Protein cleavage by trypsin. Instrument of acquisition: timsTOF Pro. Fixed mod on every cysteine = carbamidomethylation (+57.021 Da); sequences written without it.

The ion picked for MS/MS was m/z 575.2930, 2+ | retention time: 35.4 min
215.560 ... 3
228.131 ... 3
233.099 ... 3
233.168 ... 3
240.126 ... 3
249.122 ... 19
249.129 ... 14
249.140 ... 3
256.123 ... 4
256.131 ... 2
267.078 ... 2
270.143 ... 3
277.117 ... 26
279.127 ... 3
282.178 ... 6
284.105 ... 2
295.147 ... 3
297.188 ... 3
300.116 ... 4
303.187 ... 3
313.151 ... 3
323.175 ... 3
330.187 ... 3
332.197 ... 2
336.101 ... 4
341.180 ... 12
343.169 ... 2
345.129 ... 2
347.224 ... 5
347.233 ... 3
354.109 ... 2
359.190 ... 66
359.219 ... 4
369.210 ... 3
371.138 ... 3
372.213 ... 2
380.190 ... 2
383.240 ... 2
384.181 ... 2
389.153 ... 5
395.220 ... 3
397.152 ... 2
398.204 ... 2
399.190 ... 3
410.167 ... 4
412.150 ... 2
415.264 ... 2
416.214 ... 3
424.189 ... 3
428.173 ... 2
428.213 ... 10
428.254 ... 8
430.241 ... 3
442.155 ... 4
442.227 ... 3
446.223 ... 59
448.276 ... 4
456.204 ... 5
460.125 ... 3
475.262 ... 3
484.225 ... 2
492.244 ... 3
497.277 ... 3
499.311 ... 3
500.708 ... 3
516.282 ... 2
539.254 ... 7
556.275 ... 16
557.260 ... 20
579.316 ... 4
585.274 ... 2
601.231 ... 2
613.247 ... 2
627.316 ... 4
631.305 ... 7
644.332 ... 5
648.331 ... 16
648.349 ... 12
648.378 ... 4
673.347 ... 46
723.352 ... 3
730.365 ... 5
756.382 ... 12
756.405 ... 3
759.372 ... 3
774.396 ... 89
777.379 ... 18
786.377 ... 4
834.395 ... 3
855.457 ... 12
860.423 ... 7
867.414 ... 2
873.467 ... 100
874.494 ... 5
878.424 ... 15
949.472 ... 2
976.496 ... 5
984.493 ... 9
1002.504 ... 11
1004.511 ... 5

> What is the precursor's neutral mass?
That works out to 1148.571 Da: (m/z − 1.00728) × 2.

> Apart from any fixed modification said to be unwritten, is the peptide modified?
Modifications to report: none.

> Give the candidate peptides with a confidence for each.
FEVTVQSPDK, probability 0.99

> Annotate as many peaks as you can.
int(VQ) 228.131
a2 249.122
b2 277.117
y5-NH3^2+ 279.127
int(SPD) 300.116
int(QSP) 313.151
y3-H2O 341.180
y3 359.190
int(TVQS) 416.214
int(QSPD) 428.173
y4-H2O 428.213
y4 446.223
y5-H2O 556.275
y6 673.347
y7-H2O 756.382
y7 774.396
y8-H2O 855.457
y8 873.467
y9-H2O 984.493
y9 1002.504